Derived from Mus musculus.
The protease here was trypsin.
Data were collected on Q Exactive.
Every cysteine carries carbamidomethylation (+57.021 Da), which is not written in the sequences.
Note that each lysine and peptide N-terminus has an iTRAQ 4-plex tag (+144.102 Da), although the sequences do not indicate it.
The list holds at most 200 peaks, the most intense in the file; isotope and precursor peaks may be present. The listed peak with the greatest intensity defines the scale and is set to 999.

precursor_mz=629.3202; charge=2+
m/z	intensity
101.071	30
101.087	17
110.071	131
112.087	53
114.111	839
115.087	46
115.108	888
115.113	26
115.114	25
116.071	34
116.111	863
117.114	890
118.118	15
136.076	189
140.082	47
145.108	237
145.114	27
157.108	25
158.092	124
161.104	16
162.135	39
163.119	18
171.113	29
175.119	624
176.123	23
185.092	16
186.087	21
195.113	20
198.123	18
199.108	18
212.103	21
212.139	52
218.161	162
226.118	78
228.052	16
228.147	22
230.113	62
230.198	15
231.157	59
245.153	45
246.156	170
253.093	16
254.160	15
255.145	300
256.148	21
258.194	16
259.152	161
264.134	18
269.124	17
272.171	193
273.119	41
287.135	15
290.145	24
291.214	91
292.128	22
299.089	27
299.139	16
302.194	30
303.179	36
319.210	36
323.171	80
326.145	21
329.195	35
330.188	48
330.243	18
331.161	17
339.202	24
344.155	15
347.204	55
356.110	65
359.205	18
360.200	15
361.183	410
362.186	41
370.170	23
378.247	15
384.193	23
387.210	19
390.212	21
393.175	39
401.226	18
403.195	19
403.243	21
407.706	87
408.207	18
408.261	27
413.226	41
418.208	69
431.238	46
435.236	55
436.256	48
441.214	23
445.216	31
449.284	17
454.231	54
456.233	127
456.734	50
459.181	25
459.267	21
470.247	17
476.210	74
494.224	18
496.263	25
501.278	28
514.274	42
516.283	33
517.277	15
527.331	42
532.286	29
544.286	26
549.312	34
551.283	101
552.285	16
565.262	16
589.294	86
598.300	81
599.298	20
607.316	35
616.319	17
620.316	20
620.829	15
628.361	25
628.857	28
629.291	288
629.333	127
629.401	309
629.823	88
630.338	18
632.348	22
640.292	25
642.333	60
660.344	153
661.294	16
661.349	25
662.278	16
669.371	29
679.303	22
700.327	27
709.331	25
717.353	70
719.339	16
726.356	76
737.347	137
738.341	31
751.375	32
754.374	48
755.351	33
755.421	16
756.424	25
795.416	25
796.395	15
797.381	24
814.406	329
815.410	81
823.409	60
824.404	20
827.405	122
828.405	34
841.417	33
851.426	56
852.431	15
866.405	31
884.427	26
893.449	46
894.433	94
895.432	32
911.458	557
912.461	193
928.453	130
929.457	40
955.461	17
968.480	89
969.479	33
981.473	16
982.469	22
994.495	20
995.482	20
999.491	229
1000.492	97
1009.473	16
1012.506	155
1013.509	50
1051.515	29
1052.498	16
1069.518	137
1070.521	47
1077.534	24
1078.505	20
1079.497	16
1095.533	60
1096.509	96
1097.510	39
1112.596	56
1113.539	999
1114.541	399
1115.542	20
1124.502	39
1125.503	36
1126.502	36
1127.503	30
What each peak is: 175.12 [y1 +R], 272.17 [y2 +P], 435.24 [y3 +Y], 598.30 [y4 +Y], 726.36 [y5 +Q], 827.41 [y6 +T], 928.45 [y7 +T], 999.49 [y8 +A], 259.15 [b1 +N], 330.19 [b2 +A], 431.24 [b3 +T], 532.29 [b4 +T], 660.34 [b5 +Q], 823.41 [b6 +Y], 157.11 [y1-18], 158.09 [y1-17], 254.16 [y2-18], 255.15 [y2-17], 418.21 [y3-17], 709.33 [y5-17], 981.47 [y8-18], 982.47 [y8-17], 413.23 [b3-18], 514.27 [b4-18], 642.33 [b5-18], 231.16 [a1], 302.19 [a2], 403.24 [a3], 632.35 [a5], 795.42 [a6], 620.32 [prec-18(2+)], 331.16 [internal TTQ], 393.18 [internal TQY], 494.22 [internal TTQY], 101.07 [Imm-Q], 112.09 [Imm-R-17], 136.08 [Imm-Y], 145.11 [intact tag], 114.11 [tag reporter], 115.11 [tag reporter], 115.11 [tag reporter], 115.11 [tag reporter], 116.11 [tag reporter], 117.11 [tag reporter], 118.12 [tag reporter+i], 176.12 [y1+i], 256.15 [y2-17+i], 599.30 [y4+i], 661.35 [b5+i], 828.41 [y6+i], 929.46 [y7+i], 1000.49 [y8+i]
ID: NATTQYYPR 0.99
Mods: only the fixed ones
Theoretical neutral mass: 1256.6271 Da
Intensity explained: 45%
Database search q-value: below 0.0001
Protein match: Dynein axonemal intermediate chain 3 (Dnai3, B2RY71)
Protein's organism: Mus musculus
Order taken from the database: none